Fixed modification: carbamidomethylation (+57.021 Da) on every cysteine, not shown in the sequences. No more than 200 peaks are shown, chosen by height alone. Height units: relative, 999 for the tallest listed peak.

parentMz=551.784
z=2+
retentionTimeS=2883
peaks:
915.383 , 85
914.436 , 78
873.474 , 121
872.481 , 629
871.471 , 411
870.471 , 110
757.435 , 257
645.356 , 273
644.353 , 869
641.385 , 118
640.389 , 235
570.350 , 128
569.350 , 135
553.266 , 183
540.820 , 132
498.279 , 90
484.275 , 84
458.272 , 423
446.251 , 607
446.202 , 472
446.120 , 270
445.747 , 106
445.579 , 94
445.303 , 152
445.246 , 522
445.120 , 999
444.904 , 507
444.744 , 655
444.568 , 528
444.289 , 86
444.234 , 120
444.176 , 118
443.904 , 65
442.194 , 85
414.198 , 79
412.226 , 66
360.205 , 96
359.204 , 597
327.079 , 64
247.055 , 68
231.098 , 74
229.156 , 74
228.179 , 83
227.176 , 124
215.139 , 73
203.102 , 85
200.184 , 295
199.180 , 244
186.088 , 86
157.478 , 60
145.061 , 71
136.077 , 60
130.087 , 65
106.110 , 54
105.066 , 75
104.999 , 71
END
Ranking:
  GSSNLWVPSR (almost certain, 99%)
Elemental formula: C48H75N15O15
Monoisotopic mass: 1101.5567 Da
Cleavages seen: 6 of 9
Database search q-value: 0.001
Source protein: Napsin-A (NAPSA, O96009)
Protein positions: 98-107
Taxon: Homo sapiens
Precursor neutral mass: 1101.553 Da
Order not fixed by the main ion series: G1-S2, P8-R10
Peak identities:
- 359.204: y3
- 458.272: y4
- 644.353: y5
- 757.435: y6
- 871.471: y7
- 145.061: b2
- 442.194: b5-NH3
- 360.205: y3 13C
- 645.356: y5 13C

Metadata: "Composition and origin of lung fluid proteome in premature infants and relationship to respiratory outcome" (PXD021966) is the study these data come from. Species sampled: Homo sapiens. Conditions of this sample: material: tracheal aspirate; clinical group: intubated premature infant with lung injury. Proteins were proteolysed with trypsin. Instrument: Q Exactive; fragmentation: HCD.